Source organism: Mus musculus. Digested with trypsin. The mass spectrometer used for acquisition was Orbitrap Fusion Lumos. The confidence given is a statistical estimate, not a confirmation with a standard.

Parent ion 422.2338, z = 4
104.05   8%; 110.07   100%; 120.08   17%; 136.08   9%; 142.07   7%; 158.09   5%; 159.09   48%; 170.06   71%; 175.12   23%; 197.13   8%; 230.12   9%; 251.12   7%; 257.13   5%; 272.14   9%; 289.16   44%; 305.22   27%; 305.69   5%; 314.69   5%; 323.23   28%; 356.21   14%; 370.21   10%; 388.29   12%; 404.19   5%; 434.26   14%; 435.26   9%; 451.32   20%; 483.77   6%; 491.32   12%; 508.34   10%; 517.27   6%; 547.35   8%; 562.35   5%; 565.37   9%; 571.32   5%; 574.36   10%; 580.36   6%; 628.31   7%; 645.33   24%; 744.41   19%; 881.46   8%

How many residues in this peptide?
Residues: 11.

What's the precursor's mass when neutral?
M = (m/z − 1.00728) × 4 = 1684.906 Da.

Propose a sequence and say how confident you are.
[TMTpro]-WQSVHVQIDNR
Confidence in the match: confident
Other possibilities: none in contention

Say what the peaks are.
110.07 is H immonium, 158.09 is y1-17, 159.09 is W immonium, 175.12 is y1, 272.14 is y2-17, 289.16 is y2, 305.22 is whole tag, 404.19 is y3, 517.27 is y4, 628.31 is y5-17, 645.33 is y5, 744.41 is y6, 881.46 is y7

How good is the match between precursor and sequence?
We calculate m/z 422.2315, so the error is +5.4 ppm.